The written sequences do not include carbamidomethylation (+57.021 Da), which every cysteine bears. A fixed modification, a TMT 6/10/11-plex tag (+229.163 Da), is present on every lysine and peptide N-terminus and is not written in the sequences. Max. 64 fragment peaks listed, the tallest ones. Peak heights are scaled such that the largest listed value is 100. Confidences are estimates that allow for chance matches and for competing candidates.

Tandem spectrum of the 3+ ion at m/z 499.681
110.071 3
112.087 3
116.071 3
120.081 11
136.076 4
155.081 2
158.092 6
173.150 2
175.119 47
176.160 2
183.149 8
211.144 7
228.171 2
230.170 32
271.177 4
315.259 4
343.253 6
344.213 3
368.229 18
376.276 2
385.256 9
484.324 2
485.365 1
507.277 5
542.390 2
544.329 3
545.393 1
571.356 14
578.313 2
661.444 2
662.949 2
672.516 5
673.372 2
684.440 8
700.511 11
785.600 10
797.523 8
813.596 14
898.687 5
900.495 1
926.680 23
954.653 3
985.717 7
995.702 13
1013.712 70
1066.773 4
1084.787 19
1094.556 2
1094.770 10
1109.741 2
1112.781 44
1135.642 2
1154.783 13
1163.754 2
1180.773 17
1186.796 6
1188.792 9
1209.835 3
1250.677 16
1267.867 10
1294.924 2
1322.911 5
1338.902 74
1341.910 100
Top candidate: LKLLSVPLR, confident, 99%
Formula: C65[13C]8H131N15[15N]2O15 | Bond coverage: 8 of 8 | Protein: Apoptosis-associated speck-like protein containing a CARD (PYCARD, Q9ULZ3) | Location: 25-33 | Observed mass: 1496.021 Da
Fragment annotation:
110.071 3 ?
112.087 3 imm R-NH3
116.071 3 ?
120.081 11 ?
136.076 4 ?
155.081 2 ?
158.092 6 y1-NH3+
173.150 2 ?
175.119 47 y1+
176.160 2 ?
183.149 8 PL-CO internal
211.144 7 PL internal
228.171 2 ?
230.170 32 tag ion
271.177 4 y2-NH3+
315.259 4 a1+
343.253 6 b1+
344.213 3 ?
368.229 18 y3-NH3+
376.276 2 ?
385.256 9 y3+
484.324 2 y4+
485.365 1 ?
507.277 5 ?
542.390 2 ?
544.329 3 ?
545.393 1 ?
571.356 14 y5+
578.313 2 ?
661.444 2 ?
662.949 2 ?
672.516 5 a2+
673.372 2 ?
684.440 8 y6+
700.511 11 b2+
785.600 10 a3+
797.523 8 y7+
813.596 14 b3+
898.687 5 a4+
900.495 1 ?
926.680 23 b4+
954.653 3 ?
985.717 7 a5+
995.702 13 b5-H2O+
1013.712 70 b5+
1066.773 4 ?
1084.787 19 a6+
1094.556 2 ?
1094.770 10 b6-H2O+
1109.741 2 ?
1112.781 44 b6+
1135.642 2 ?
1154.783 13 y8+
1163.754 2 ?
1180.773 17 ?
1186.796 6 ?
1188.792 9 ?
1209.835 3 b7+
1250.677 16 ?
1267.867 10 ?
1294.924 2 a8+
1322.911 5 b8+
1338.902 74 ?
1341.910 100 ?

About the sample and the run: Origin (species): Homo sapiens. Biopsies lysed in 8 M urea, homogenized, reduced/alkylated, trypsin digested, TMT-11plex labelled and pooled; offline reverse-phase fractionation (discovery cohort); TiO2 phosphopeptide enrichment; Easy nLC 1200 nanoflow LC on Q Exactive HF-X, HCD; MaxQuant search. The sample: material: esophageal biopsy; multiplexed: Barrett's esophagus, paired adjacent normal and non-Barrett's control biopsies. The peptides come from proteins digested with trypsin. Instrument: Q Exactive HF-X. Fragment m/z values are singly charged equivalents where a charge could be assigned, and as recorded otherwise.